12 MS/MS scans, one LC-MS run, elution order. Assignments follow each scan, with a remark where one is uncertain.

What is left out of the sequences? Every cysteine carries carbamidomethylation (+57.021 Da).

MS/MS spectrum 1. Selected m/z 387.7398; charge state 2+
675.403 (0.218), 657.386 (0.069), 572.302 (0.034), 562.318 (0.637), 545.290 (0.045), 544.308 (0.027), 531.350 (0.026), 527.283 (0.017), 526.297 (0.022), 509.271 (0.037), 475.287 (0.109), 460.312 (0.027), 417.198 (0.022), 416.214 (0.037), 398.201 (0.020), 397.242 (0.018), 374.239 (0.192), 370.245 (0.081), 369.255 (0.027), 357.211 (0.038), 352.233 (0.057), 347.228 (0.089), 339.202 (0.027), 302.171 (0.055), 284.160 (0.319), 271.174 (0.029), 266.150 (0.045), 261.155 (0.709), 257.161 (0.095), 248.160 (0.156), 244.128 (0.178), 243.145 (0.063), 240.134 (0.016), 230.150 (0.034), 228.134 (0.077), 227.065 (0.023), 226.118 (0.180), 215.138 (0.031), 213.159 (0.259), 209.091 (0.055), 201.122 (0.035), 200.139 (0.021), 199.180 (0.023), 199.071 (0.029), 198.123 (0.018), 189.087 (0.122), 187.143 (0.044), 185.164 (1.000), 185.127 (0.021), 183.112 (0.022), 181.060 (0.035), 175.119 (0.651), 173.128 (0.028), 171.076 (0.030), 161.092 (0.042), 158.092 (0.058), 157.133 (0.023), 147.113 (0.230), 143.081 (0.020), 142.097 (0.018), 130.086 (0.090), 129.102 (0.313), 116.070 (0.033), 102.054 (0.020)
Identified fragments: y(1) (147.113); y(2) (261.155); y(3) (374.239); y(4) (475.287); y(5) (562.318); y(6) (675.403); b(2) (213.159); y(1)-H2O (129.102); y(1)-NH3 (130.086); y(2)-H2O (243.145); y(2)-NH3 (244.128); y(3)-NH3 (357.211); y(5)-H2O (544.308); y(5)-NH3 (545.290); y(6)-H2O (657.386); a(2) (185.164); internal ST-CO (161.092); internal ST-H2O (171.076); internal LS-CO (173.128); internal LS-H2O (183.112); internal TI-CO (187.143); internal ST (189.087); internal IN-CO (200.139); internal LS (201.122); internal TI (215.138); internal IN (228.134); internal LST-H2O (284.160); internal LST (302.171); internal STIN (416.214)
Proposed peptide: VLSTINK
Estimated confidence: very likely
Other candidates: VLSTLNK, long shot
I/L variants: identical fragment masses.

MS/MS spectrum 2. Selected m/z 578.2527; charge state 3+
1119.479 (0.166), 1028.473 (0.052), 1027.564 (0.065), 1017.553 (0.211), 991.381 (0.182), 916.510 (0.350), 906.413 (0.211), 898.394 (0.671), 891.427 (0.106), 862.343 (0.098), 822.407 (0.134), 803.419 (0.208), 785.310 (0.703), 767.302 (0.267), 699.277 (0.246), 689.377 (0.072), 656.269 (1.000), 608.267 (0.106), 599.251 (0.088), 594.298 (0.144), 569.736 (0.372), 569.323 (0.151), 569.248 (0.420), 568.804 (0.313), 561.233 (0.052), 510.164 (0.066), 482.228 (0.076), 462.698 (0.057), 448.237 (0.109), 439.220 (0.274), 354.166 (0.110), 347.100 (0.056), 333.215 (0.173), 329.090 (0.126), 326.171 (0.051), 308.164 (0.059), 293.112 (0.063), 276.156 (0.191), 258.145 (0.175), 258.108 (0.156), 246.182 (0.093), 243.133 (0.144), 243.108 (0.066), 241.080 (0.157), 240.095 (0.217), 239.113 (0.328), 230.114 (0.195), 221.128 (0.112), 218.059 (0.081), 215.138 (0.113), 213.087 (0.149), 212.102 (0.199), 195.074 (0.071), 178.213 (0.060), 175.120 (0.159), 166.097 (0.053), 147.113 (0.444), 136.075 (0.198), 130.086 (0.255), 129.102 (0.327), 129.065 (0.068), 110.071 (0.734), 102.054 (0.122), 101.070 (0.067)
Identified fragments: no assignments
Proposed peptide: no confident match
Several fragments fit a peptide of similar m/z: QELEGCYEK, charge 2, m/z 578.25; its peaks: y(1) (147.113); b(2) (258.108); y(2) (276.156); y(3) (439.220); y(4) (599.251); y(5) (656.269); y(6) (785.310); y(7) (898.394)

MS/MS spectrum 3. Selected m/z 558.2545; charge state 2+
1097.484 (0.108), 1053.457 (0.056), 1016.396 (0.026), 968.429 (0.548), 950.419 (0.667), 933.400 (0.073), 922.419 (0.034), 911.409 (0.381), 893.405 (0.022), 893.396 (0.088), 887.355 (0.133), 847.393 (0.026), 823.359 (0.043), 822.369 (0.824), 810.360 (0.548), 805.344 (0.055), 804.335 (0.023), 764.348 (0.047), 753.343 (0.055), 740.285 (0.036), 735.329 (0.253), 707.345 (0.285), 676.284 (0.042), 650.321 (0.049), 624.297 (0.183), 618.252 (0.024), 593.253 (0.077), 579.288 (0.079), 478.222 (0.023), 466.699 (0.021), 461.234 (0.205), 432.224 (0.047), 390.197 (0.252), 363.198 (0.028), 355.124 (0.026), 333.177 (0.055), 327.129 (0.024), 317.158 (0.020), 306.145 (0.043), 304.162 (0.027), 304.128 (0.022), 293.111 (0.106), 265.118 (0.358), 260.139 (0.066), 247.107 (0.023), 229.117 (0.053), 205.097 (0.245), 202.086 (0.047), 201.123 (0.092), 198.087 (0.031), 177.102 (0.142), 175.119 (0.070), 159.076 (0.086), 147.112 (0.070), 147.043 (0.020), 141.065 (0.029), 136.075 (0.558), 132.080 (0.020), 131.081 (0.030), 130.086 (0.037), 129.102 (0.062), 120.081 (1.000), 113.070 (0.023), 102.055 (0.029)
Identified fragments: no assignments
Proposed peptide: not identified

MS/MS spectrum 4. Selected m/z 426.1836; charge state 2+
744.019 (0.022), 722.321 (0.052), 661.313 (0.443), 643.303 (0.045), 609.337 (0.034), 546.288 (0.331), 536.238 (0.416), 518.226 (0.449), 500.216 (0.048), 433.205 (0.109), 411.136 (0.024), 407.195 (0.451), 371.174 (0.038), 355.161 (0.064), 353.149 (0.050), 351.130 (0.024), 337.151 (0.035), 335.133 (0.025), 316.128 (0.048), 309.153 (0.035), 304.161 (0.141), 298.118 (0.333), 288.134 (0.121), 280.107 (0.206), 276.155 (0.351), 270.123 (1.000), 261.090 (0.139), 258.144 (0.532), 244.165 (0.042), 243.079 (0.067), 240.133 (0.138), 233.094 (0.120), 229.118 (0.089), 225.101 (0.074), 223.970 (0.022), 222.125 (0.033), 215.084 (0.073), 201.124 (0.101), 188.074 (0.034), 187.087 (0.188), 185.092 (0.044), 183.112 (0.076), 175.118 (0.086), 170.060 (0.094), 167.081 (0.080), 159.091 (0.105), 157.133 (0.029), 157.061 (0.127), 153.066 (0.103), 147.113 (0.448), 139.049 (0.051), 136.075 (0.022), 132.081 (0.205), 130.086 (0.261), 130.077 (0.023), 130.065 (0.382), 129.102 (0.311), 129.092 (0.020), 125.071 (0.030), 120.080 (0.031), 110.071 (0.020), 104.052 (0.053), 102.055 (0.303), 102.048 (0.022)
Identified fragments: no assignments
Proposed peptide: none found

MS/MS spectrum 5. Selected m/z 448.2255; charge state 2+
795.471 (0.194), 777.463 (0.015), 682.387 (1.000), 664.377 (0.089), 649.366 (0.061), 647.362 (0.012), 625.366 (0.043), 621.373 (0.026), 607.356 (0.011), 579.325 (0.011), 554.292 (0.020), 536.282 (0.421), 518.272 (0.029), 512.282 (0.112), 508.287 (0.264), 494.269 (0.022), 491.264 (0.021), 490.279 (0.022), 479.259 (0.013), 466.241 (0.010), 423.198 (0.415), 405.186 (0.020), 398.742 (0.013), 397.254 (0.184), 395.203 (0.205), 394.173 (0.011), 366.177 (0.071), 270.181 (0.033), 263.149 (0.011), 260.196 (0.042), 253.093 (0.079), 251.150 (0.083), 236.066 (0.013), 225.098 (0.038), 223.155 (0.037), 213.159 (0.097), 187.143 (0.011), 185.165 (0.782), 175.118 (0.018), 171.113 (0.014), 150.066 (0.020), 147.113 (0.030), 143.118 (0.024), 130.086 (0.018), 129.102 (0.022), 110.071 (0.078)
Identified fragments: no assignments
Proposed peptide: unassigned

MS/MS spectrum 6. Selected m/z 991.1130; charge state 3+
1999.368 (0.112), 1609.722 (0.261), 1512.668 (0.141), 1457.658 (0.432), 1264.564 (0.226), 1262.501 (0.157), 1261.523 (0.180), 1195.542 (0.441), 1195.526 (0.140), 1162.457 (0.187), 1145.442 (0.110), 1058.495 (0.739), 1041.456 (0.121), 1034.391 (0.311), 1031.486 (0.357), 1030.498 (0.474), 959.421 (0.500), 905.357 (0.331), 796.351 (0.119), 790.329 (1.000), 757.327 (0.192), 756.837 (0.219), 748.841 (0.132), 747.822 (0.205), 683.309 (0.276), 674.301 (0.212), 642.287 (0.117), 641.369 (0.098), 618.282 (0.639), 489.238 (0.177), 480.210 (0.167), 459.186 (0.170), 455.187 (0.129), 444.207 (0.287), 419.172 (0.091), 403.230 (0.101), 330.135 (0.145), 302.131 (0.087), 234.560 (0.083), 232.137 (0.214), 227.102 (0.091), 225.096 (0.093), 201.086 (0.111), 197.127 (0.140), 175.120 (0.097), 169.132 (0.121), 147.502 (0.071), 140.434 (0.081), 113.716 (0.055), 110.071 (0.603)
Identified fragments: no assignments
Proposed peptide: unassigned

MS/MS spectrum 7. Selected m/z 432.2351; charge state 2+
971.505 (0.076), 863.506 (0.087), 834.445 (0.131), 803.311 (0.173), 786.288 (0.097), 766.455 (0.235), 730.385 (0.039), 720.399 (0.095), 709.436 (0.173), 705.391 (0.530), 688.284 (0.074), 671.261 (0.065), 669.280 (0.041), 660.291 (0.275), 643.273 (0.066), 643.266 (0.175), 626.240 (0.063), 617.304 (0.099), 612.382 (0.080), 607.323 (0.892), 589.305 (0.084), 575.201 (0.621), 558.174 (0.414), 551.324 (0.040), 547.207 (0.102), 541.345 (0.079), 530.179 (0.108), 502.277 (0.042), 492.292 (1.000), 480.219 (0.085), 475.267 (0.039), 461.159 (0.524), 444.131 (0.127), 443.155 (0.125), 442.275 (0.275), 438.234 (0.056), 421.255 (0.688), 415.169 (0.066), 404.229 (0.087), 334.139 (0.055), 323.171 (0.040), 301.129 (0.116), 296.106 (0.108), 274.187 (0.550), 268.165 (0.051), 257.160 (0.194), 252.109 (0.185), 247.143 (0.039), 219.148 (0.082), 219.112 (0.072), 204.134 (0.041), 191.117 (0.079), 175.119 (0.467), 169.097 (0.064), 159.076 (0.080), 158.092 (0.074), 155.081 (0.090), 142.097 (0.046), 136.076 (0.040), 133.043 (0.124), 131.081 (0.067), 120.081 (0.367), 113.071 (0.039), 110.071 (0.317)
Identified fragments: y(2) (204.134); y(4) (438.234); y(5) (551.324); y(7) (705.391); b(2) (159.076); a(2) (131.081); imm F (120.081)
Proposed peptide: GTPGLSFGK
Estimated confidence: long shot

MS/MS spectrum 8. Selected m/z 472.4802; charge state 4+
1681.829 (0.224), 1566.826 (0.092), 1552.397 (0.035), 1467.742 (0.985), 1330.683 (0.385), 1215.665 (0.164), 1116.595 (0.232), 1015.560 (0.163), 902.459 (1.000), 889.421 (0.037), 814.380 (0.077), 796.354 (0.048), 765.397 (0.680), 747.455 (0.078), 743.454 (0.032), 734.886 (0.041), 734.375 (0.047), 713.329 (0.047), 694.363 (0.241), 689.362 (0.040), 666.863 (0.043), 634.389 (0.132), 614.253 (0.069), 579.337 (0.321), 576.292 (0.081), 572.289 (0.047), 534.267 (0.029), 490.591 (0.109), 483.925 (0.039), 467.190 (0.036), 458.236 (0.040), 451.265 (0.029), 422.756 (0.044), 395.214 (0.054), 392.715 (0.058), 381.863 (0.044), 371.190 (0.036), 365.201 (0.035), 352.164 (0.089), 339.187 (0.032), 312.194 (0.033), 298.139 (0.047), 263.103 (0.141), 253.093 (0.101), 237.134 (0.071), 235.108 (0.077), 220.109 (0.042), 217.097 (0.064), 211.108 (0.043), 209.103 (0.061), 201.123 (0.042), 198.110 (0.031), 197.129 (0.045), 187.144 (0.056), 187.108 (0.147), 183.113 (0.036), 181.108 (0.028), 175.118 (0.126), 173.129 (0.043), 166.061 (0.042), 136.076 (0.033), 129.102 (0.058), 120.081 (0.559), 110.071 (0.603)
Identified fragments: no assignments
Proposed peptide: unassigned

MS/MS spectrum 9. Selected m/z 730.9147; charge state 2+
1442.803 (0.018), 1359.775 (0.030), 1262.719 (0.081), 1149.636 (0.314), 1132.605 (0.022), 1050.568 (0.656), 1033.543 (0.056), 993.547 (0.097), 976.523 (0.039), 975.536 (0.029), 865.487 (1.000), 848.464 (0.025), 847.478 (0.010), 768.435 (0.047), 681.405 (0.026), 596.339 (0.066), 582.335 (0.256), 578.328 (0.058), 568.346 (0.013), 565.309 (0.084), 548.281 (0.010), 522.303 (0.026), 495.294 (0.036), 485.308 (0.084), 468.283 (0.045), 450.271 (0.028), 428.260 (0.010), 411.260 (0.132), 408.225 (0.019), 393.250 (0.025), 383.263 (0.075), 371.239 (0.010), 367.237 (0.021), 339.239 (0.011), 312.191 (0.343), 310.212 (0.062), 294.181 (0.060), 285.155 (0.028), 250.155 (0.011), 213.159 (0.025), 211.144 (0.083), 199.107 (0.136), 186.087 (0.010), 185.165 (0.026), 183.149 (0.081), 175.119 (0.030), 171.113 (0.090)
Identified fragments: no assignments
Proposed peptide: not identified

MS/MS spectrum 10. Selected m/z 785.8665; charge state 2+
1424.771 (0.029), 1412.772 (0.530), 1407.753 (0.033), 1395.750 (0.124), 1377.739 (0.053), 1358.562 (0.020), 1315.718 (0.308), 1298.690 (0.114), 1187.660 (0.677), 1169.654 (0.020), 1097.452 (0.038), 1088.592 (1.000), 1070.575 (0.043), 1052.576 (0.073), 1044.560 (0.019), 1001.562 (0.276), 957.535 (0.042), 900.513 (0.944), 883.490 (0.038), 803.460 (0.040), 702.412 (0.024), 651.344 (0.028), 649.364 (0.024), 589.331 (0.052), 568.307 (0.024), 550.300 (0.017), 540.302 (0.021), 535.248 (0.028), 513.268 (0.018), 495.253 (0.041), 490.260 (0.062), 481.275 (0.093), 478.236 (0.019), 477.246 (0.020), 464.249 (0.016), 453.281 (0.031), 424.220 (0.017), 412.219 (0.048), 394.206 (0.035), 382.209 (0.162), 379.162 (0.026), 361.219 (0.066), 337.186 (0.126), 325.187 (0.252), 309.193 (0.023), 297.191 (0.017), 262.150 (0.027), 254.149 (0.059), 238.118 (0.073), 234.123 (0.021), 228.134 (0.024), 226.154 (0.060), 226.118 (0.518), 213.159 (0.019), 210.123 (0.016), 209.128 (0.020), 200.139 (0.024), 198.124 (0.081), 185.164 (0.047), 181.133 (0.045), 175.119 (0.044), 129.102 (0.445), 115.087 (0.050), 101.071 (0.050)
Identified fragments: no assignments
Proposed peptide: unidentified

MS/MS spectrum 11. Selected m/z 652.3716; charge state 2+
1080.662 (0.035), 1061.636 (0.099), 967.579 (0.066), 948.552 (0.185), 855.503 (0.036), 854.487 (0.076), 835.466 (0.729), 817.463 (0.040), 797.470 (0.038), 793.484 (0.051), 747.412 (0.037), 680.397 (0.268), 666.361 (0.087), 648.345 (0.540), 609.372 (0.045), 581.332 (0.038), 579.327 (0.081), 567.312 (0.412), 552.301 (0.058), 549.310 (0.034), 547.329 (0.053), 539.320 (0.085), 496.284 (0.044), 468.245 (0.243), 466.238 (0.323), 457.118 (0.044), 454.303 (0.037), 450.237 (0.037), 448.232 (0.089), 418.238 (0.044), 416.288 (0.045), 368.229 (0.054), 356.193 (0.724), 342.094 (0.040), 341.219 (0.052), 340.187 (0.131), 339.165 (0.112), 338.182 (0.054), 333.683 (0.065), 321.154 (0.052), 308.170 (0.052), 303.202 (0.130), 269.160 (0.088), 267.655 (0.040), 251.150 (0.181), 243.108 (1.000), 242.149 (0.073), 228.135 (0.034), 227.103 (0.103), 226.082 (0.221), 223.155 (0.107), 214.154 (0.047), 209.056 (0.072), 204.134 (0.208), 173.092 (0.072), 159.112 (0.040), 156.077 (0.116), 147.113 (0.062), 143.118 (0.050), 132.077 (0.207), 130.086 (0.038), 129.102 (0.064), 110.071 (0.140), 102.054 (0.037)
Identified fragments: no assignments
Proposed peptide: no reliable match

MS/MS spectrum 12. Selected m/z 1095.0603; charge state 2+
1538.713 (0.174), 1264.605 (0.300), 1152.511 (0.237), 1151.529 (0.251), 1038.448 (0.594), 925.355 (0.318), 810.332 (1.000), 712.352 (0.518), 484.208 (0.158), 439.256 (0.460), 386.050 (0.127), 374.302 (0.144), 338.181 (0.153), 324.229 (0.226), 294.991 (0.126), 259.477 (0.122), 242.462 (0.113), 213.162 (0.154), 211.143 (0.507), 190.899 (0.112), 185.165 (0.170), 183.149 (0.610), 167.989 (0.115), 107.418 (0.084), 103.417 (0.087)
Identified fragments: no assignments
Proposed peptide: no reliable match

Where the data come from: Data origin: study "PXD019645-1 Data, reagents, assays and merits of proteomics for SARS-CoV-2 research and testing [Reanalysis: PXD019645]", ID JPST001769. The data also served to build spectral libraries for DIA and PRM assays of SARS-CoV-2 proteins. Proteolytic enzyme: trypsin. The instrument was Orbitrap Fusion Lumos.